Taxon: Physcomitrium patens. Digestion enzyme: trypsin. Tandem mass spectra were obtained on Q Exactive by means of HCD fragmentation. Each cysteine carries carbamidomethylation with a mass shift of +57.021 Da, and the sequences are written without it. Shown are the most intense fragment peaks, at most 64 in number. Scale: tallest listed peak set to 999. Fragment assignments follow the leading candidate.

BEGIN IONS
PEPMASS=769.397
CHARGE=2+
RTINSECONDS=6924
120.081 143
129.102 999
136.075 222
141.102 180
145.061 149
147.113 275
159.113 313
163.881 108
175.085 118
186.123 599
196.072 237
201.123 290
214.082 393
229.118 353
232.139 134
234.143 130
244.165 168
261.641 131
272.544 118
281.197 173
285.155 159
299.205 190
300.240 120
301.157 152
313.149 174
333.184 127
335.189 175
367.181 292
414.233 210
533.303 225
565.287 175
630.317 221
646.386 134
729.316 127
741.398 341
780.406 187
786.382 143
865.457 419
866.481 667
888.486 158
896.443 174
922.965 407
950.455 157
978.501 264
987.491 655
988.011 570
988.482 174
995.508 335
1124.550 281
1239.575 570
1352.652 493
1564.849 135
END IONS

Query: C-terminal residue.
Arginine [R].

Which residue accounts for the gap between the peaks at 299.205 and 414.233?
gap=115.028; residue=aspartate (D); residue mass=115.027

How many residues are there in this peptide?
14 residues long.

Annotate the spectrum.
{"y2+ +GR": 232.139, "y3+ +T": 333.184, "y5+ +SL": 533.303, "y6+ +L": 646.386, "y8+ +GY": 866.481, "y9+ +E": 995.508, "y10+ +E": 1124.550, "y11+ +D": 1239.575, "y12+ +L": 1352.652, "b2+ +GK": 186.123, "b3+ +L": 299.205, "b4+ +D": 414.233, "y9-NH3+": 978.501, "b3-H2O+": 281.197, "b9-H2O+": 987.491, "immonium Y": 136.075}

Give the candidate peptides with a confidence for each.
1. GKLDEEGYLSLTGR: 99%

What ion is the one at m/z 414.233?
m/z 414.233 is identified as b4+, representing the first 4 residues (GKLD), charge 1+.

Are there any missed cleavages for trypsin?
1, located after K2.

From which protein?
Uncharacterized protein (LOC112277050, A0A7I4CL31), residues 445 to 458.